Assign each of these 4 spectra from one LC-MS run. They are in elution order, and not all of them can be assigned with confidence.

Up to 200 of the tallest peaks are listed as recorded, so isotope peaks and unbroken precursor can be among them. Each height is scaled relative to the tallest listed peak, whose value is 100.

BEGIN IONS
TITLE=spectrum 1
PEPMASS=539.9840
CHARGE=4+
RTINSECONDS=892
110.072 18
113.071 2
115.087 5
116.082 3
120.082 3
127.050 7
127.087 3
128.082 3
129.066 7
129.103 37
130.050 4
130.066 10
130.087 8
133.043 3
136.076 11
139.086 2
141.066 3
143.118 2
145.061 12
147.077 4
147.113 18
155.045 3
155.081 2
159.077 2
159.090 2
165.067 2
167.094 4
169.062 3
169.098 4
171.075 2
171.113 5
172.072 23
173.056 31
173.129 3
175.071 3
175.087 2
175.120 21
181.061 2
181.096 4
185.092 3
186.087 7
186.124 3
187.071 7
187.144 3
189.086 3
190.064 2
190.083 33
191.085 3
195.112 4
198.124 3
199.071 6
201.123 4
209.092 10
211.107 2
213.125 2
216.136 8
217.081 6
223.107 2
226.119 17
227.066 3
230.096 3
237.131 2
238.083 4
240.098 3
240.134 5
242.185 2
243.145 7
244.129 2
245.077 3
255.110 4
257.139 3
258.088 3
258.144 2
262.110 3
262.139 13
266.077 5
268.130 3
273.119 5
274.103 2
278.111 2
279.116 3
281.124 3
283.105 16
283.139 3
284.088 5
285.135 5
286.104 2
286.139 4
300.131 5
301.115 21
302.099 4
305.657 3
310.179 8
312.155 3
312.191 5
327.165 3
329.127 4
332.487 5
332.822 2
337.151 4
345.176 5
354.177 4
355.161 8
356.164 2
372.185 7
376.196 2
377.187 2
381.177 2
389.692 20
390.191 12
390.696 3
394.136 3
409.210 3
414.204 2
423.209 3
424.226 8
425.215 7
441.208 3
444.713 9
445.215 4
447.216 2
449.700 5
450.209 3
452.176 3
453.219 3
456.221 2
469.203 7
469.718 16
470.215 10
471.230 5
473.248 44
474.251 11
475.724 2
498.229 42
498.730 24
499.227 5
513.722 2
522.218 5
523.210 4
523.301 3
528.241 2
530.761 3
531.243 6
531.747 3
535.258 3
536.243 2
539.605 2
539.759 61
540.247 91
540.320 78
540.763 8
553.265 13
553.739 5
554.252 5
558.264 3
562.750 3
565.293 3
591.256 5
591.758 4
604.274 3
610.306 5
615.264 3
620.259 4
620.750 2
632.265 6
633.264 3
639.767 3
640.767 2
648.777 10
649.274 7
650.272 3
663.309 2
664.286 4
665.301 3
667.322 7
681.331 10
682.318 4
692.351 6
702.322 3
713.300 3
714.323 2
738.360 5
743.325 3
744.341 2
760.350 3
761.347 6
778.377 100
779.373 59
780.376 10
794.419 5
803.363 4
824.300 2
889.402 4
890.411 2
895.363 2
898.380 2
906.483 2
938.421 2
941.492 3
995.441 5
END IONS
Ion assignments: imm H at 110.072; b(2)-H2O++ at 113.071; imm C(cam) at 133.043; imm W at 159.090; y(1)+ at 175.120; b(2)-NH3+ at 226.119; y(4)++ at 237.131; b(2)+ at 243.145; internal EDG-H2O at 284.088; y(7)+++ at 300.131; internal EDG at 302.099; internal PC(+57.02)A at 329.127; y(8)+++ at 332.487; y(8)+++ isotope at 332.822; b(3)-H2O+ at 354.177; b(3)-NH3+ at 355.161; b(3)-NH3+ isotope at 356.164; b(3)+ at 372.185; y(3)+ at 376.196; y(7)++ at 449.700; y(4)-NH3+ at 456.221; y(4)+ at 473.248; y(4)+ isotope at 474.251; y(8)++ at 498.229; y(8)++ isotope at 498.730; internal PC(+57.02)AH(+57.02) at 523.210; y(9)-H2O++ at 553.739; b(4)+ at 558.264; y(9)++ at 562.750; y(10)++ at 591.256; y(10)++ isotope at 591.758; internal PC(+57.02)AH(+57.02)P at 620.259; y(11)-H2O++ at 639.767; y(11)++ at 648.777; y(11)++ isotope at 649.274; y(5)+ at 667.322; y(12)++ at 713.300; b(6)-H2O+ at 714.323; y(6)+ at 738.360; y(7)+ at 898.380; y(8)+ at 995.441
Candidate: NKEWSSEDGEPC(+57.02)AH(+57.02)PNSR
Probability: 65%
Competing matches: something unlisted (35%)

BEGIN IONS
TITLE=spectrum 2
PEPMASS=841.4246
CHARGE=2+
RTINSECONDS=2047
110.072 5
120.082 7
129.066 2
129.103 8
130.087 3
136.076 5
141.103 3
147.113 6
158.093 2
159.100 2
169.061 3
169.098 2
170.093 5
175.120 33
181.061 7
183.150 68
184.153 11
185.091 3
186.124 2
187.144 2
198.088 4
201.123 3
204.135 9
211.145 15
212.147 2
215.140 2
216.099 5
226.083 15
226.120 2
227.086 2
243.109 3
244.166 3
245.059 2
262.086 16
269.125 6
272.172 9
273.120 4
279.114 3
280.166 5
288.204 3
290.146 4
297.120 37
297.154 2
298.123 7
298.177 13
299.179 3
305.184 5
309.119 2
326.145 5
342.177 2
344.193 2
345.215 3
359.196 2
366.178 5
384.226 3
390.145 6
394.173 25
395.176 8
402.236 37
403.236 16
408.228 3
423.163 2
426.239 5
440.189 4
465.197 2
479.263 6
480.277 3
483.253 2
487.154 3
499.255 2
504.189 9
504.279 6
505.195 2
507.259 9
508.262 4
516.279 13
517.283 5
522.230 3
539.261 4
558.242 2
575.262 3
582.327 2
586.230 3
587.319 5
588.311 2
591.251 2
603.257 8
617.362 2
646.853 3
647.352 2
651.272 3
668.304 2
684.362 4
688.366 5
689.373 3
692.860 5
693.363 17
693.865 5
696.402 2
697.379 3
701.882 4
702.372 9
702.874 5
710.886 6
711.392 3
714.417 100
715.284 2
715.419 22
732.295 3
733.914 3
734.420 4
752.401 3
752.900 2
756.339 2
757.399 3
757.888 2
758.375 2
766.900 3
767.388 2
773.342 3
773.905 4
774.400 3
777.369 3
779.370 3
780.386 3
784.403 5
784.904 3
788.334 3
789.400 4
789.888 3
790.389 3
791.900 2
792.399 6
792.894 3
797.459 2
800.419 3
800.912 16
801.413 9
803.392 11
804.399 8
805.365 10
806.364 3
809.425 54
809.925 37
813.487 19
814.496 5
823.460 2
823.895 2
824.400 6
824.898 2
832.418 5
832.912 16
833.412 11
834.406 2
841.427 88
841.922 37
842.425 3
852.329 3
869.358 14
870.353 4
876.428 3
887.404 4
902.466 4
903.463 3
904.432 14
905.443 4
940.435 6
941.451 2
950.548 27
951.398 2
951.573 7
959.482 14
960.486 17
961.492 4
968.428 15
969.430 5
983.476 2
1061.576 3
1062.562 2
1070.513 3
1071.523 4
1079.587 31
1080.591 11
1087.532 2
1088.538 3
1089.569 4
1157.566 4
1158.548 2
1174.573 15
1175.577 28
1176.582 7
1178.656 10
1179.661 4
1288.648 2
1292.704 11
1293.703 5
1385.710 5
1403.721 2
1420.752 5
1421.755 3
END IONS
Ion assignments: nothing assigned
Candidate: not identified

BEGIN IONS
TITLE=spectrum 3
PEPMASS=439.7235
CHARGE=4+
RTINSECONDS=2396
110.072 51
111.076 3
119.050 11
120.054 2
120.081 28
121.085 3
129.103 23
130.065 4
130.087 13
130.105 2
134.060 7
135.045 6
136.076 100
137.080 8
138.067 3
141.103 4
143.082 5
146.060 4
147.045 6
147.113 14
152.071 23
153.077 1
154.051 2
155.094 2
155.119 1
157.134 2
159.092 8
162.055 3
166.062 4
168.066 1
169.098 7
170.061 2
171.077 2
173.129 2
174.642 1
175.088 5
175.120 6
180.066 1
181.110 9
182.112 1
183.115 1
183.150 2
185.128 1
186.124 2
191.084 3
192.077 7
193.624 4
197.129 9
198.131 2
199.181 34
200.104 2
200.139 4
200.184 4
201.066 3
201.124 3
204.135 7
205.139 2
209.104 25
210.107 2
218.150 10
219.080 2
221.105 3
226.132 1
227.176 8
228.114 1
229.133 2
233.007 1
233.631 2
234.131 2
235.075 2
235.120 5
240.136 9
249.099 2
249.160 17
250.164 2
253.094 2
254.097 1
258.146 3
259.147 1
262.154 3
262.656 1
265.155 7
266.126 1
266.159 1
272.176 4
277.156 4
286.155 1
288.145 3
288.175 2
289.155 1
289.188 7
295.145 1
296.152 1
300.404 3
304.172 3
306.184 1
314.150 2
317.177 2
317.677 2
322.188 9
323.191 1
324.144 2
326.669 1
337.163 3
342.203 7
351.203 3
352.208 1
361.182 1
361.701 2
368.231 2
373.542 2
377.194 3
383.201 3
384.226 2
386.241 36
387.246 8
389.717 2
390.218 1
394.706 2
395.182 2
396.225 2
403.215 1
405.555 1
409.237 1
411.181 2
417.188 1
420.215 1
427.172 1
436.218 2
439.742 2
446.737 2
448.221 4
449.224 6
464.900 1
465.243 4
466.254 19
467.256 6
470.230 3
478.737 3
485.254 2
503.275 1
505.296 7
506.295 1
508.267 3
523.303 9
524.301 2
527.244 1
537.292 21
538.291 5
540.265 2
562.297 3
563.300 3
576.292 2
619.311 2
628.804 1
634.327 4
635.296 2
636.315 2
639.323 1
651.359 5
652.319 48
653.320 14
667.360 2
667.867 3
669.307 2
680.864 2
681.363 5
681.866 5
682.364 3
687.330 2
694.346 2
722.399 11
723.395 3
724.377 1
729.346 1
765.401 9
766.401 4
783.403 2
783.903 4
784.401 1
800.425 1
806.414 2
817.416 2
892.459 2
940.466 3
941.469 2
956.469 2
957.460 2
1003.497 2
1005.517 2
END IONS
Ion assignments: imm H at 110.072; imm H isotope at 111.076; y(1)-H2O+ at 129.103; y(1)-NH3+ at 130.087; y(1)-H2O+ isotope at 130.105; imm Y at 136.076; imm Y isotope at 137.080; y(1)+ at 147.113; imm W at 159.092; y(4)++ at 193.624; y(2)-H2O+ at 200.139; y(2)-NH3+ at 201.124; y(2)+ at 218.150; internal PAA at 240.136; a(2)+ at 249.160; a(2)+ isotope at 250.164; y(5)++ at 262.154; y(5)++ isotope at 262.656; b(2)+ at 277.156; y(3)+ at 289.188; internal LAH at 322.188; internal LAH isotope at 323.191; internal AQH at 337.163; y(7)++ at 361.701; y(4)-H2O+ at 368.231; internal HPAA at 377.194; y(4)+ at 386.241; y(4)+ isotope at 387.246; internal AHW(+15.99) at 411.181; y(9)-CH4SO++ at 446.737; y(12)+++ at 470.230; y(9)++ at 478.737; b(4)+ at 485.254; y(5)+ at 523.303; y(5)+ isotope at 524.301; y(6)-NH3+ at 634.327; y(11)++ at 636.315; y(6)+ at 651.359; b(5)+ at 687.330; y(7)+ at 722.399; y(9)+ at 956.469
Candidate: YLAHW(+15.99)LSM(+15.99)AQHPAAK
Probability: 45%
Competing matches: YLAH(+15.99)WLSM(+15.99)AQHPAAK (25%); something unlisted (30%)
These differ only in where the modification sits.

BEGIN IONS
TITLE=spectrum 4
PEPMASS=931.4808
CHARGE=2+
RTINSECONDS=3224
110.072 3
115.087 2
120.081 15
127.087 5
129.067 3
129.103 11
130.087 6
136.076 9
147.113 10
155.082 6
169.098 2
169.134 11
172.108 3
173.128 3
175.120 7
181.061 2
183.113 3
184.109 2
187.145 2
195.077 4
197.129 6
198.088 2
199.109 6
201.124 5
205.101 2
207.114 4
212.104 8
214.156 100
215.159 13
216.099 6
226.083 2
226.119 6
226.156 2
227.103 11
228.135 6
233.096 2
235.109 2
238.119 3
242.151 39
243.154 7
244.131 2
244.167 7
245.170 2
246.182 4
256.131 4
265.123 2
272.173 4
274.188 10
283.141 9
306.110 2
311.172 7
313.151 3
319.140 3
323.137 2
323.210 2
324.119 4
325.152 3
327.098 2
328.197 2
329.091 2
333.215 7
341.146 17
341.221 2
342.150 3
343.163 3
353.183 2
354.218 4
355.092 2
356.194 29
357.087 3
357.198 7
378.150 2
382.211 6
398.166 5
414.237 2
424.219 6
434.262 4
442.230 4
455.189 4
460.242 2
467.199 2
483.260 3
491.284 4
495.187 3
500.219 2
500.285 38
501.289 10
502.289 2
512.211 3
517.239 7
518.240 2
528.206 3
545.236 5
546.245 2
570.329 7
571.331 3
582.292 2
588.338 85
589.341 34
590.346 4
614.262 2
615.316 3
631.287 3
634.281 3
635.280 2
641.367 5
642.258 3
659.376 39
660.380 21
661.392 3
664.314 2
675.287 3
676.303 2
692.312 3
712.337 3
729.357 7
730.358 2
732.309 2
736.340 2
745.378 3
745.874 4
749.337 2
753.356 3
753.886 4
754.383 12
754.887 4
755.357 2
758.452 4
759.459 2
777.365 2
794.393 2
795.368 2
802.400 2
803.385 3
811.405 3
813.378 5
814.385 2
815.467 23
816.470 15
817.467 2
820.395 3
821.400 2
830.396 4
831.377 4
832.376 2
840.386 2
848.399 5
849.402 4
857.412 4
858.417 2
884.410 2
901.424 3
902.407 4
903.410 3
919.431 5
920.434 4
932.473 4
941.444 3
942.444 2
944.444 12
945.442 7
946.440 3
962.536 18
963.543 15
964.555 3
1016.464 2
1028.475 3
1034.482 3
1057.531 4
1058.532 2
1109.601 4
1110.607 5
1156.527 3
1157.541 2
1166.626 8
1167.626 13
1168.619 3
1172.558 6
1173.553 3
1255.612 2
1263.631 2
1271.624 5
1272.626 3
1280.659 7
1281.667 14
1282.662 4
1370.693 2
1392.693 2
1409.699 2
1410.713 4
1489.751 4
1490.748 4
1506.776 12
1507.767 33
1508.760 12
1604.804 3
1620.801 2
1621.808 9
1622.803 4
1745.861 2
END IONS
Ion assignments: imm F at 120.081; internal PG-CO at 127.087; b(1)+ at 129.067; y(1)-H2O+ at 129.103; y(1)-NH3+ at 130.087; y(1)+ at 147.113; internal PG at 155.082; internal AP at 169.098; internal NP-CO at 184.109; internal PE-CO at 199.109; internal NP at 212.104; a(2)+ at 214.156; a(2)+ isotope at 215.159; internal APG at 226.119; internal PE at 227.103; internal IN at 228.135; internal PGT-H2O at 238.119; b(2)+ at 242.151; b(2)+ isotope at 243.154; y(2)+ at 246.182; internal PGT at 256.131; internal NGF at 319.140; internal NPE-H2O at 323.137; a(3)+ at 328.197; y(3)+ at 333.215; internal NPE at 341.146; internal NPE isotope at 342.150; internal PGTS at 343.163; b(3)+ at 356.194; b(3)+ isotope at 357.198; internal PENG at 398.166; y(4)+ at 434.262; internal PGTSV at 442.230; internal NPEN at 455.189; y(5)+ at 491.284; internal PENGF at 545.236; y(6)-H2O+ at 570.329; y(6)-H2O+ isotope at 571.331; b(5)+ at 582.292; y(6)+ at 588.338; y(6)+ isotope at 589.341; y(6)+ 2nd isotope at 590.346; y(7)-H2O+ at 641.367; y(7)+ at 659.376; y(7)+ isotope at 660.380; internal PENGFF at 692.312; y(15)-NH3++ at 745.378; y(15)-NH3++ isotope at 745.874; b(7)+ at 753.356; y(15)++ at 753.886; y(16)-NH3++ at 802.400; y(9)+ at 815.467; y(9)+ isotope at 816.470; y(9)+ 2nd isotope at 817.467; y(10)+ at 962.536; y(10)+ isotope at 963.543; y(11)+ at 1109.601; y(11)+ isotope at 1110.607; y(12)+ at 1166.626; y(13)-NH3+ at 1263.631; y(13)+ at 1280.659; y(14)-NH3+ at 1392.693; y(14)+ at 1409.699; y(15)-NH3+ at 1489.751; y(15)-NH3+ isotope at 1490.748; y(15)+ at 1506.776; y(16)+ at 1620.801
Candidate: (+57.02)-AINPENGFFGVAPGTSVK
Probability: 90%
PTMs: carbamidomethylation on the N-terminus
From protein: Phosphoenolpyruvate carboxykinase, cytosolic [GTP] (PCK1, P35558)
Residues whose order the peaks leave open: G10-V11

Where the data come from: The sample comes from Homo sapiens. The peptides result from digestion with trypsin. Instrument = Q Exactive; fragmentation = HCD.